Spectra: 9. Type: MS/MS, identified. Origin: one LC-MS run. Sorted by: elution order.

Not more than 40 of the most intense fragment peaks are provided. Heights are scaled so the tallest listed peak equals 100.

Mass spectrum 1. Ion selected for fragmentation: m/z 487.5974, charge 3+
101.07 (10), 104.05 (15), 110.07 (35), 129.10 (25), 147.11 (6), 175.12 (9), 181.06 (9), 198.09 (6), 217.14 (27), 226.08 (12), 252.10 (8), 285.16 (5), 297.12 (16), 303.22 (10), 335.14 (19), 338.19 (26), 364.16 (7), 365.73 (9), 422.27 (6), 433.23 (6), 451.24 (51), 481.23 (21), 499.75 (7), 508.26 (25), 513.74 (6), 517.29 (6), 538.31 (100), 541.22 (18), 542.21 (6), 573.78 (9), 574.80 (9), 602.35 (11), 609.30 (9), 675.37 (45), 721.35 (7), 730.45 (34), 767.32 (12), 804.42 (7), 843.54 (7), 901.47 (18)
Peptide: QALDALKDTSDKR (prob. 90%)
Explained peaks: 175.12 is y1, 303.22 is y2, 721.35 is y6, 517.29 is y9^2+, 574.80 is y10^2+, 101.07 is a1

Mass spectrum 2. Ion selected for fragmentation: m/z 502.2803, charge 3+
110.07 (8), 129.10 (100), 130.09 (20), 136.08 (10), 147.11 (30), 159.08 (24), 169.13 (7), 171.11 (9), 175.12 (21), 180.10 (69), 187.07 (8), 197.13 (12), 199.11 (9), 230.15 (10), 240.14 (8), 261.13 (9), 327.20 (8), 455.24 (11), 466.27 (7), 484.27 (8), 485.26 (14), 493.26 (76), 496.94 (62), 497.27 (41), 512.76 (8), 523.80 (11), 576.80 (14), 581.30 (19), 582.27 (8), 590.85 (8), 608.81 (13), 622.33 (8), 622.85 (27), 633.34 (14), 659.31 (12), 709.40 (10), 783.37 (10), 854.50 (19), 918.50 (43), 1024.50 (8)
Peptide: LM(+15.99)PTKPLVM(+15.99)ESVK (prob. 90%)
Explained peaks: 147.11 is y1, 918.50 is y8, 523.80 is y9^2+, 622.85 is y11^2+, 261.13 is b2, 129.10 is y1-H2O, 130.09 is y1-NH3, 854.50 is y8-CH4SO, 590.85 is y11-CH4SO^2+, 197.13 is b2-CH4SO
Likely co-fragmented peptide: QLLKDAEKDGYVK (3+), giving 466.27 is y4, 581.30 is y5, 709.40 is y6, 1024.50 is y9

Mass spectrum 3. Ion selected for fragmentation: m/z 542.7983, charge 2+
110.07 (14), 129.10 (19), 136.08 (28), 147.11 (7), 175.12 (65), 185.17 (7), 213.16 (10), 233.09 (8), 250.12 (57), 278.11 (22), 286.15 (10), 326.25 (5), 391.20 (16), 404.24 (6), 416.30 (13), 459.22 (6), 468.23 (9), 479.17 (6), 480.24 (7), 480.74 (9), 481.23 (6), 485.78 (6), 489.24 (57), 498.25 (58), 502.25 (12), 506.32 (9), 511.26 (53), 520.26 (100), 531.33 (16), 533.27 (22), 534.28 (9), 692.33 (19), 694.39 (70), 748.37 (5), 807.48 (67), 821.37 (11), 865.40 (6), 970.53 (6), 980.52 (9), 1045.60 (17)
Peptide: NYLYDIKR (prob. 99%)
Explained peaks: 175.12 is y1, 416.30 is y3, 531.33 is y4, 694.39 is y5, 807.48 is y6, 404.24 is y6^2+, 485.78 is y7^2+, 278.11 is b2, 391.20 is b3, 250.12 is a2, 534.28 is prec-NH3^2+, 136.08 is Y immonium

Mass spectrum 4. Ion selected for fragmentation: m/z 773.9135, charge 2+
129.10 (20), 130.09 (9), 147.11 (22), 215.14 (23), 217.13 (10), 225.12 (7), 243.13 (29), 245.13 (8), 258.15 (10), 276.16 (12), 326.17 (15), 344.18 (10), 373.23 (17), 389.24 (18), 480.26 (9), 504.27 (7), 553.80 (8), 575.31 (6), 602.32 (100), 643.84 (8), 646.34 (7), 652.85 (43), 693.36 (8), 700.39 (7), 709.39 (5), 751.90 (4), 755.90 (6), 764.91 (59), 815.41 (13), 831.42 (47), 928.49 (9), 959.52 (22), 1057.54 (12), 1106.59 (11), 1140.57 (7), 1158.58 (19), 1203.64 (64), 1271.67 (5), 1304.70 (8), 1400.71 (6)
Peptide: ELTPFKGQAADLEK (prob. 99%)
Explained peaks: 147.11 is y1, 276.16 is y2, 389.24 is y3, 504.27 is y4, 575.31 is y5, 646.34 is y6, 831.42 is y8, 959.52 is y9, 480.26 is y9^2+, 1106.59 is y10, 553.80 is y10^2+, 1203.64 is y11, 602.32 is y11^2+, 1304.70 is y12, 652.85 is y12^2+, 709.39 is y13^2+, 243.13 is b2, 344.18 is b3, 1158.58 is b11, 1271.67 is b12, 1400.71 is b13, 129.10 is y1-H2O, 130.09 is y1-NH3, 258.15 is y2-H2O, 643.84 is y12-H2O^2+, 700.39 is y13-H2O^2+, 225.12 is b2-H2O, 326.17 is b3-H2O, 1140.57 is b11-H2O, 215.14 is a2, 764.91 is prec-H2O^2+, 217.13 is internal PF-CO, 245.13 is internal PF, 373.23 is internal PFK

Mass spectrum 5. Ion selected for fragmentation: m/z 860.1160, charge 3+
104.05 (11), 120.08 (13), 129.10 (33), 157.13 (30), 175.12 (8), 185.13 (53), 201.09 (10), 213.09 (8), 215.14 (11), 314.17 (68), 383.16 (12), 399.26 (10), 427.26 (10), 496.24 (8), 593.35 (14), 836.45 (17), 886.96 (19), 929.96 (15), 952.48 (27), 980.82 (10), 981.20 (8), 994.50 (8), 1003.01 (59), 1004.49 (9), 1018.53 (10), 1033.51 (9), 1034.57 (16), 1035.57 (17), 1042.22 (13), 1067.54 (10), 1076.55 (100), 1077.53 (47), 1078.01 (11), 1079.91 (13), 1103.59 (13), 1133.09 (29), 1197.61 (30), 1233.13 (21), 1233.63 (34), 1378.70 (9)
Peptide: IAEIFTMTAEQEREHAKWLFK (prob. 90%)
Explained peaks: 593.35 is y4, 886.96 is y14^2+, 952.48 is y15^2+, 1003.01 is y16^2+, 1076.55 is y17^2+, 1133.09 is y18^2+, 1197.61 is y19^2+, 1233.13 is y20^2+, 185.13 is b2, 314.17 is b3, 427.26 is b4, 129.10 is y1-H2O, 994.50 is y16-NH3^2+, 1067.54 is y17-H2O^2+, 1077.53 is b18-H2O^2+, 157.13 is a2, 399.26 is a4, 201.09 is internal AE, 104.05 is M immonium, 120.08 is F immonium, 1233.63 is y20^2+ iso1

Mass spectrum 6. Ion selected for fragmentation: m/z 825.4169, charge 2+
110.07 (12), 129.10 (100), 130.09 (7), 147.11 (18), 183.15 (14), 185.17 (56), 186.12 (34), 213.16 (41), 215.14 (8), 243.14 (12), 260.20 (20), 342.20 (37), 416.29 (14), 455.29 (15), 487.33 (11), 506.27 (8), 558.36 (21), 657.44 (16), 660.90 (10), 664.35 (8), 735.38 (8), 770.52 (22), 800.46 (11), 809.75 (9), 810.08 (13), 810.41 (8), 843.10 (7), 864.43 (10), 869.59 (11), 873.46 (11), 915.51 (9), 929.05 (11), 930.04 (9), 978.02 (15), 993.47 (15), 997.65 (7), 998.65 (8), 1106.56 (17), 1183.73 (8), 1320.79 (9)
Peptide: MDLALLEEAGTPFSR (prob. 90%)
Explained peaks: 506.27 is y4, 664.35 is y6, 735.38 is y7, 864.43 is y8, 993.47 is y9, 1106.56 is y10

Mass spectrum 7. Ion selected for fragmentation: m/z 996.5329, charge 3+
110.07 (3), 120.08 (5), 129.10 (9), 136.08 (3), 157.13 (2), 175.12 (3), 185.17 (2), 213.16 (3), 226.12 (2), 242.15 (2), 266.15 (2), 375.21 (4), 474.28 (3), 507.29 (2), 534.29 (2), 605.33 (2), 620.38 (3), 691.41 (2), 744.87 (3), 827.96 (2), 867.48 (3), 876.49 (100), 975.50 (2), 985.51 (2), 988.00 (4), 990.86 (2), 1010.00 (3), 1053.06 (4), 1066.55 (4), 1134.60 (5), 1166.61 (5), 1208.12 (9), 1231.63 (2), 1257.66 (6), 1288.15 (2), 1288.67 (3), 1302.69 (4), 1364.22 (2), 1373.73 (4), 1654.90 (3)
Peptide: LFNVVFYGVEKETGRIDYEQVAALAR (prob. 90%)
Explained peaks: 175.12 is y1, 1053.06 is y19^2+, 1134.60 is y20^2+, 1208.12 is y21^2+, 1257.66 is y22^2+, 1364.22 is y24^2+, 375.21 is b3, 474.28 is b4, 1231.63 is y11-NH3, 975.50 is b17-H2O^2+, 990.86 is prec-NH3^3+, 120.08 is F immonium, 136.08 is Y immonium
Likely co-fragmented peptide: GAIPPALAGEDVLALAATGTGK (2+), giving 242.15 is b3, 507.29 is b6, 605.33 is y7, 620.38 is b7

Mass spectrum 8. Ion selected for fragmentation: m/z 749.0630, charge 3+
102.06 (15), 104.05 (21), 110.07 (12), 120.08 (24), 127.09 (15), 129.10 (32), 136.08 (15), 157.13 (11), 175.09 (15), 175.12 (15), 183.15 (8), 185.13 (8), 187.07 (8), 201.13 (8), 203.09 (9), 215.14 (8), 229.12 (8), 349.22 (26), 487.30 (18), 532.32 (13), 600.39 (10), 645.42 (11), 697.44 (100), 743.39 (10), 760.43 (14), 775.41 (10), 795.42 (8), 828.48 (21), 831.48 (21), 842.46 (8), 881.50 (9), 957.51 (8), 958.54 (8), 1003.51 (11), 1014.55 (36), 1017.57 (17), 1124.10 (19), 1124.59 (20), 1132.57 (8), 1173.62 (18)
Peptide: LADGGTLFLDEVGEMPLAIQR (prob. 99%)
Explained peaks: 175.12 is y1, 487.30 is y4, 600.39 is y5, 697.44 is y6, 349.22 is y6^2+, 828.48 is y7, 957.51 is y8, 1014.55 is y9, 185.13 is b2, 775.41 is b8, 1003.51 is b10, 1132.57 is b11, 157.13 is a2, 743.39 is prec-NH3^3+, 187.07 is internal AD, 201.13 is internal LD-CO, 215.14 is internal TL, 229.12 is internal LD, 102.06 is E immonium, 104.05 is M immonium, 120.08 is F immonium

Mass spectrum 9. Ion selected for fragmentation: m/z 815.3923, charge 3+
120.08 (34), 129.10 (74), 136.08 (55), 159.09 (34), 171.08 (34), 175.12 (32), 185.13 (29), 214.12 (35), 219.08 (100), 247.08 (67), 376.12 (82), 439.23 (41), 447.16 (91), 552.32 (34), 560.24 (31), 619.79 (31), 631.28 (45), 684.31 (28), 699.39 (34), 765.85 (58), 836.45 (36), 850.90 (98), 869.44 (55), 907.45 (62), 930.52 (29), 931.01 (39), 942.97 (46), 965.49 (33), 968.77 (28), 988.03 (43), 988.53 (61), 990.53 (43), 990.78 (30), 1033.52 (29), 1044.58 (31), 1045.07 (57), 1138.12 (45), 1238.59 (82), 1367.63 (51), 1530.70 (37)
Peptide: DMEALAIGLYEGTDEHFLTYR (prob. 99%)
Explained peaks: 175.12 is y1, 439.23 is y3, 552.32 is y4, 699.39 is y5, 836.45 is y6, 965.49 is y7, 1238.59 is y10, 619.79 is y10^2+, 1367.63 is y11, 1530.70 is y12, 765.85 is y12^2+, 850.90 is y14^2+, 907.45 is y15^2+, 942.97 is y16^2+, 247.08 is b2, 376.12 is b3, 447.16 is b4, 560.24 is b5, 631.28 is b6, 219.08 is a2, 185.13 is internal AL, 120.08 is F immonium, 136.08 is Y immonium

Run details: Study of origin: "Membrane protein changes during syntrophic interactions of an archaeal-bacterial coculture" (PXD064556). Species in the dataset: Nitratidesulfovibrio vulgaris str. Hildenborough and Methanococcus maripaludis S2. Cleavage enzyme: trypsin. Spectra were recorded on Orbitrap Exploris 480 using HCD fragmentation.